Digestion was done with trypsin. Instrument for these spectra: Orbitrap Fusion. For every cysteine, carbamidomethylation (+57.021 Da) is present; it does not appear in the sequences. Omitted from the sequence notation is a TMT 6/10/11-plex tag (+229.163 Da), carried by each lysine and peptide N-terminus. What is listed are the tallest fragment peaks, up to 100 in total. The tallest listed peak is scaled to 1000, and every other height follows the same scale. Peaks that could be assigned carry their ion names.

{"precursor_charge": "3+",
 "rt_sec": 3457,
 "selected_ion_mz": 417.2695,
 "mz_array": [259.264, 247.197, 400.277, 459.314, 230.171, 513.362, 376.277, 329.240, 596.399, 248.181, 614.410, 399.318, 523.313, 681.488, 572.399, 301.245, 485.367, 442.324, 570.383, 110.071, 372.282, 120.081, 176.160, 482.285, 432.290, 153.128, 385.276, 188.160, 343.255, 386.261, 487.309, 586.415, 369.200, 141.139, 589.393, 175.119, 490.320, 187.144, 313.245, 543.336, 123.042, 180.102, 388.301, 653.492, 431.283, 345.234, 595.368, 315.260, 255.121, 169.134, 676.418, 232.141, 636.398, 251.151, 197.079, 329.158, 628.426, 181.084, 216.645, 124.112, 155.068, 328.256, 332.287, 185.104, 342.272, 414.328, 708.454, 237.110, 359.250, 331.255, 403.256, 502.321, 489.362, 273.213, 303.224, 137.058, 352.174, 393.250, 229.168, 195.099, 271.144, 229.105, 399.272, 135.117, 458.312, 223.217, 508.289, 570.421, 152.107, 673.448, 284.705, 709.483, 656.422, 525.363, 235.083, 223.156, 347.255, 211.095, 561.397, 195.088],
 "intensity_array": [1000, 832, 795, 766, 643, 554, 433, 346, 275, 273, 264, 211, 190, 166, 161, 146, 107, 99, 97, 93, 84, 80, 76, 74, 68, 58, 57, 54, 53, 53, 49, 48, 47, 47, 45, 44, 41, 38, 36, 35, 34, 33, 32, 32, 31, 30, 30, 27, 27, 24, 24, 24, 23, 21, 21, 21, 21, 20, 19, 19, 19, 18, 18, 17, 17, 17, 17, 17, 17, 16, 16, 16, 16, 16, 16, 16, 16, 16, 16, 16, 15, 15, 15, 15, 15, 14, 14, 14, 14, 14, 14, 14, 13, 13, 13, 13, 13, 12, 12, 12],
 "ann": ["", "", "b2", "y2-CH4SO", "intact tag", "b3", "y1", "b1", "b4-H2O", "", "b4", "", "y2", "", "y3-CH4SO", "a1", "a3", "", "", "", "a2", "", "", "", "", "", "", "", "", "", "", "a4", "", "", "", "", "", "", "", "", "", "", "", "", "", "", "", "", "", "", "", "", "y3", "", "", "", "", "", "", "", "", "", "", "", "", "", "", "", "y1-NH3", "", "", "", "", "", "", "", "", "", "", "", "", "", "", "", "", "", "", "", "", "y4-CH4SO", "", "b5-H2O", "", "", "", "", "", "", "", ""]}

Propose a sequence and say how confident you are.
#1 VALTLM[+15.9949]K, 99%

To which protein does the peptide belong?
Glycine betaine transport ATP-binding protein OpuAA (opuAA, P46920), residues 299 to 305.

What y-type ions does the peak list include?
y1, y2 and y3.

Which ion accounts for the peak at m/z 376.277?
At m/z 376.277: y1, corresponding to the last residue (K), charge 1+.

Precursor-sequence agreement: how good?
The theoretical value, m/z 417.2700, yields a relative error of -1.2 ppm.